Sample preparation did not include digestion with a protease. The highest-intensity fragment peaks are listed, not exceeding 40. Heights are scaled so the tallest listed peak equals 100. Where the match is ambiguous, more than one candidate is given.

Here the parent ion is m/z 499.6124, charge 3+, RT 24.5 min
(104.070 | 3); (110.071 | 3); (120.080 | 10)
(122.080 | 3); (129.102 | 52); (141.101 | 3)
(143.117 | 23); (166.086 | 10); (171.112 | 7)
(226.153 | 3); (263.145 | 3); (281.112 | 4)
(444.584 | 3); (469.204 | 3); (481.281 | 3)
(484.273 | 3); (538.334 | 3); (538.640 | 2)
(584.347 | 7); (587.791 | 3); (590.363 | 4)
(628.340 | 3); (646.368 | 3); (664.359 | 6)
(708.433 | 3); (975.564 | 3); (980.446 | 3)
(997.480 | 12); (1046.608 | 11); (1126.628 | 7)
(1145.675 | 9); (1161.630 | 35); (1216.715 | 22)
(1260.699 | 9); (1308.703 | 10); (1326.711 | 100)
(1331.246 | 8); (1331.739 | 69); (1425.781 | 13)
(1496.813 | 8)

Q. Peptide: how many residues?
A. Residues: 13.

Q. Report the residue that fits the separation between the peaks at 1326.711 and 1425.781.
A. Observed difference: 99.070. Matching residue: valine (V). Residue mass: 99.068.

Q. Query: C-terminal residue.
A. Phenylalanine (F)

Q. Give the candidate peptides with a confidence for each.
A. AVAEKRKKAYADF
Estimated probability: 0.99

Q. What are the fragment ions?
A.
mz,ion
120.080,immonium F
143.117,a2
166.086,y1
171.112,b2
281.112,y2
628.340,y10++
1126.628,y9
1145.675,b10
1216.715,b11
1308.703,y11-H2O
1326.711,y11
1331.739,b12
1425.781,y12
1496.813,precursor

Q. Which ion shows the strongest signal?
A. The peak at m/z 1326.711 is y11: the last 11 residues (AEKRKKAYADF), charge 1+.

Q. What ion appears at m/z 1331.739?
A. The peak at m/z 1331.739 is b12: the first 12 residues (AVAEKRKKAYAD), charge 1+.